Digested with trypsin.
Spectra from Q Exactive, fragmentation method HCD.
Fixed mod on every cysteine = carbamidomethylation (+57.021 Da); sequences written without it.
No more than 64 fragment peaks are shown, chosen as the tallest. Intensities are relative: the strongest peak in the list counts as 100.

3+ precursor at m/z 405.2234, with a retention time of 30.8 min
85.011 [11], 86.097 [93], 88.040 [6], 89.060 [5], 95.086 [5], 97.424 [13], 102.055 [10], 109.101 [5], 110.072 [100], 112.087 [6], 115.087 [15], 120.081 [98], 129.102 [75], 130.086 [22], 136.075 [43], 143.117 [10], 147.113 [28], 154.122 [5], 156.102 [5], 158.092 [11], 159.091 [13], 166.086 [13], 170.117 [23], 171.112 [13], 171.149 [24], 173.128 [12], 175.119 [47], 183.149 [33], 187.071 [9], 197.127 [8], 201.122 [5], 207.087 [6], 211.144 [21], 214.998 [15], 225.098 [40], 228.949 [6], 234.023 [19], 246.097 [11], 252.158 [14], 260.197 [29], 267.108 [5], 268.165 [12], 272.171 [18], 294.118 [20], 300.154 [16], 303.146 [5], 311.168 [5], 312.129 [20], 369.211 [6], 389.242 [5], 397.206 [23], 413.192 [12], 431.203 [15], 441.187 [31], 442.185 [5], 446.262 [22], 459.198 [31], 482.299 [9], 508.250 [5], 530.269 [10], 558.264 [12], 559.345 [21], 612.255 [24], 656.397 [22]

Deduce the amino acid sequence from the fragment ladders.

The neutral mass of the precursor (m/z 405.2234, 3+) is 1212.648 Da.

Beginning at water plus a proton (19.018), read the y ions from the C-terminus:
y1 147.113: +128.095 = K
y2 260.197: +113.084 = L/I
y3 389.242: +129.045 = E
y4 446.262: +57.020 = G
y5 559.345: +113.083 = L/I
y6 656.397: +97.052 = P
Mass difference, last y ion to MH+: 557.26 = residues left unassigned

b series (read from the N-terminus; start 1.007, a proton):
b2 225.098: +224.091 = maybe H + S; order not shown
b3 312.129: +87.031 = S
b4 459.198: +147.069 = F
b5 558.264: +99.066 = V

The steps fix <gap 224.091>SFVPLGELK, where a mass stands for residues that they leave open. Leu and Ile weigh the same, so both are written L.

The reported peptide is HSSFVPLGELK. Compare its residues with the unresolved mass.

224.091 = HS (calculated 224.091)
The peptide's calculated mass is 1212.650 Da.

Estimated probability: 99%
Fragment assignments: 147.113 y1 +K | 260.197 y2 +L | 389.242 y3 +E | 446.262 y4 +G | 559.345 y5 +L | 656.397 y6 +P | 225.098 b2 +HS | 312.129 b3 +S | 459.198 b4 +F | 558.264 b5 +V | 129.102 y1-H2O | 130.086 y1-NH3 | 207.087 b2-H2O | 294.118 b3-H2O | 441.187 b4-H2O | 431.203 a4 | 530.269 a5 | 143.117 LG-CO internal | 171.112 LG internal | 183.149 PL-CO internal | 187.071 GE internal | 197.127 VP internal | 211.144 PL internal | 268.165 PLG internal | 300.154 LGE internal | 397.206 PLGE internal | 86.097 L/I immonium | 102.055 E immonium | 110.072 H immonium | 120.081 F immonium